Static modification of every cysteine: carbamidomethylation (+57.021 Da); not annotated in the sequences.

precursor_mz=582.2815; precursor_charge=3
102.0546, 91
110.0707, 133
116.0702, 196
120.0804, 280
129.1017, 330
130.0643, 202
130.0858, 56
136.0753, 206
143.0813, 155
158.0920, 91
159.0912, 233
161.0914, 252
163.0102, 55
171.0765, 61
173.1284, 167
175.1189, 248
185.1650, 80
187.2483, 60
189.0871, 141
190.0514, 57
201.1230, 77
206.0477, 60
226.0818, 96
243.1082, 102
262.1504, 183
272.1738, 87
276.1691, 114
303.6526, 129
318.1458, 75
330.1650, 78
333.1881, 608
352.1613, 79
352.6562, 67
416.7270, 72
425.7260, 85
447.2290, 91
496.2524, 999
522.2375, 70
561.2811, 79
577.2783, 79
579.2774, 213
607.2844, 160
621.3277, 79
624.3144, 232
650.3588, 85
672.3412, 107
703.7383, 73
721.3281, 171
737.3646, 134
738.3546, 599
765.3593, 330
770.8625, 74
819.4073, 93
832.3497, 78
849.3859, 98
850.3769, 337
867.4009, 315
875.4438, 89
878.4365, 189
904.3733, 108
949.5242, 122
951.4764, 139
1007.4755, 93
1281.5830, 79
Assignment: STFKDWLENQYASR (very high)
Chemical formula: C78H113N21O25
Calculated mass: 1743.8216 Da
Error: +0.6 ppm
Explained intensity: 67%
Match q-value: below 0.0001
Protein's organism: Toxoplasma gondii
Precursor neutral mass: 1743.823 Da
Residues whose order the peaks leave open: S1-T2, F3-K4
Peak assignments:
y1 175.12
y2 262.15
y3 333.19
y4 496.25
y5 624.31
y6 738.35
y7 867.40
y10 1281.58
b2 189.09
b5 579.28
b6 765.36
b7 878.44
b8 1007.48
y1-NH3 158.09
y5-NH3 607.28
y5-H2O++ 303.65
y6-NH3 721.33
y7-H2O 849.39
y7-NH3 850.38
b2-H2O 171.08
b3-H2O 318.15
b4-NH3 447.23
a2 161.09
a6 737.36
internal-NQ 243.11
internal-FK 276.17
internal-FKDW 577.28
immonium E 102.05
immonium F 120.08
immonium Y 136.08
immonium W 159.09

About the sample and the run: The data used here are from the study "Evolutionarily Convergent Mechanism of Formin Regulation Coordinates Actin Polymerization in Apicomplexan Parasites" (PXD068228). The material is from Toxoplasma gondii ME49. Conditions of this sample: strain: ME49; extract: in-gel tryptic digest. The proteins were cleaved with trypsin. Run on Orbitrap Eclipse.